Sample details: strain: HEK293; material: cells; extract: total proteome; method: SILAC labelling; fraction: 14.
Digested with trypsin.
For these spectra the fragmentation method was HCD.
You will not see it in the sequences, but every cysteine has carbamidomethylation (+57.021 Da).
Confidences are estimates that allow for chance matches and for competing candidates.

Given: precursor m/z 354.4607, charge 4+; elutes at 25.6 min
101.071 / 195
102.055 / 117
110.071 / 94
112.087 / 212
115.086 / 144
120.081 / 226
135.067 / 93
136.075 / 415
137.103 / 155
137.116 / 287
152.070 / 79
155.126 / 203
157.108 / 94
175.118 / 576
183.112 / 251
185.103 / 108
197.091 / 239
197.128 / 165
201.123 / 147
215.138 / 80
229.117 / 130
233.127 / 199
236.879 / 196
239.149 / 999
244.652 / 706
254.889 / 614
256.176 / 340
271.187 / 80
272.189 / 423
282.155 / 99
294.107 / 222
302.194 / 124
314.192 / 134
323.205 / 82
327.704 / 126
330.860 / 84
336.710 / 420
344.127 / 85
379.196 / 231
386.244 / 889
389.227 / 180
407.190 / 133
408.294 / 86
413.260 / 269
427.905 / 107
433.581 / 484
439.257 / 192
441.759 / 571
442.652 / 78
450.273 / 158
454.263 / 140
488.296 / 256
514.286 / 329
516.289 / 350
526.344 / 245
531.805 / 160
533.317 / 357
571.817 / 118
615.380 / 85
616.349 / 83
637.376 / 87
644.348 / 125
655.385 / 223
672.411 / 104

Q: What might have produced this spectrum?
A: VRPYQVELVRR
Certainty: 0.99
Competing matches: none

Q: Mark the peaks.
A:
101.071 → immonium Q
102.055 → immonium E
112.087 → immonium R-NH3
120.081 → b2-NH3++
136.075 → immonium Y
157.108 → y1-H2O
175.118 → y1
201.123 → int(VE-CO)
229.117 → int(VE)
239.149 → b2-NH3
256.176 → b2
272.189 → y4++
314.192 → y2-NH3
327.704 → y5-H2O++
336.710 → y5++
386.244 → y6++
413.260 → y3-NH3
439.257 → y10+++
441.759 → y7-NH3++
450.273 → y7++
488.296 → a4
516.289 → b4
526.344 → y4-NH3
531.805 → y8++
571.817 → y9-NH3++
616.349 → a5
644.348 → b5
655.385 → y5-NH3
672.411 → y5

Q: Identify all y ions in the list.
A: y1, y4, y5, y6, y7, y8 and y10.

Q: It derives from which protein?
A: Elongator complex protein 3 (ELP3, Q9H9T3), residues 415 to 425.

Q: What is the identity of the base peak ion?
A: mz=239.149; ion=b2-NH3; description=the first 2 residues (VR), charge 1+ after loss of ammonia